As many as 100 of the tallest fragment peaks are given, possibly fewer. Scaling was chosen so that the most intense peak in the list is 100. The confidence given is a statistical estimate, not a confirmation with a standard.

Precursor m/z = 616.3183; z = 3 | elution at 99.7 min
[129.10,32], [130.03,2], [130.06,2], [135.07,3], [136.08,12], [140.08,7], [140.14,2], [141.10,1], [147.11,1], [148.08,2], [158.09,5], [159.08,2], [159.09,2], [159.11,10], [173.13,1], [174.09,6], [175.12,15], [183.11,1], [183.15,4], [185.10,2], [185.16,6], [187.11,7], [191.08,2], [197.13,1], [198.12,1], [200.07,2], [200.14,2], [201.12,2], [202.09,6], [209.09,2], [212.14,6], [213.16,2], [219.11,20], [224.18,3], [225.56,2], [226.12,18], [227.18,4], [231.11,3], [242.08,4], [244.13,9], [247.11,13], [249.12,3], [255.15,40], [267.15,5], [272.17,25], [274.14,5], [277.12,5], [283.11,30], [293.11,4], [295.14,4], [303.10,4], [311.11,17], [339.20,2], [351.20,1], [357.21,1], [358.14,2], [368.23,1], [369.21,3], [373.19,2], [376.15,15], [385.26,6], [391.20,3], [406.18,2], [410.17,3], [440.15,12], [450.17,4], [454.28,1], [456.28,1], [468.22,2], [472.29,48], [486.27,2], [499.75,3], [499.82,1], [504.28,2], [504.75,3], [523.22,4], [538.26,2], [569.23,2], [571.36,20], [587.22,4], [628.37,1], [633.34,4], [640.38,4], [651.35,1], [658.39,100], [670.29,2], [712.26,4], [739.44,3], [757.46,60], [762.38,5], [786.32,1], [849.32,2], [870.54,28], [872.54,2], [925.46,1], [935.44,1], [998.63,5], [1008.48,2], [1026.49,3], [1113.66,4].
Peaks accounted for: y1 = 175.12, y2 = 272.17, y3 = 385.26, y4 = 472.29, y5 = 571.36, y6 = 658.39, y7 = 757.46, y8 = 870.54, y9 = 998.63, y9²⁺ = 499.82, y10 = 1113.66, b2 = 311.11, b3 = 440.15, b4 = 587.22, b6 = 849.32, y1-NH3 = 158.09, y2-NH3 = 255.15, y3-NH3 = 368.23, y4-H2O = 454.28, y6-H2O = 640.38, y7-H2O = 739.44, b2-CH4SO = 247.11, b3-CH4SO = 376.15, b4-CH4SO = 523.22, b5-CH4SO = 670.29, b8-CH4SO = 1026.49, a2 = 283.11, int VS-CO = 159.11, int SL-CO = 173.13, int SL-H2O = 183.11, int LV-CO = 185.16, int VS = 187.11, int SL = 201.12, int LV = 213.16, int DK = 244.13, int EF-CO = 249.12, int FF-CO = 267.15, int SVS = 274.14, int EF = 277.12, int YE = 293.11, int FF = 295.14, int DKL = 357.21, int FDK = 391.20, int FFD = 410.17, int DKLV = 456.28, int FDKL = 504.28, int FFDK = 538.26, Y immonium = 136.08
Match: M(ox)YEFFDKLVSVSLPR (confidence 99%)
Mods: oxidation on M1
Calculated mass: 1845.9335 Da
Cleavages seen: 13 of 14
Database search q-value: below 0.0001
Protein match: Large ribosomal subunit protein uL5 (rplE, A0A0B6ANK8)
Protein positions: 96-110
Species: Priestia megaterium
Neutral mass: 1845.933 Da
Residues whose order the peaks leave open: M1-Y2

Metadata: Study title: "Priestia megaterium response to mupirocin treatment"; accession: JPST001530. Sample from Priestia megaterium NBRC 15308 = ATCC 14581. Experimental condition: strain: NBRC 15308 (ATCC 14581). Enzyme: trypsin. What were the spectra measured on? Q Exactive.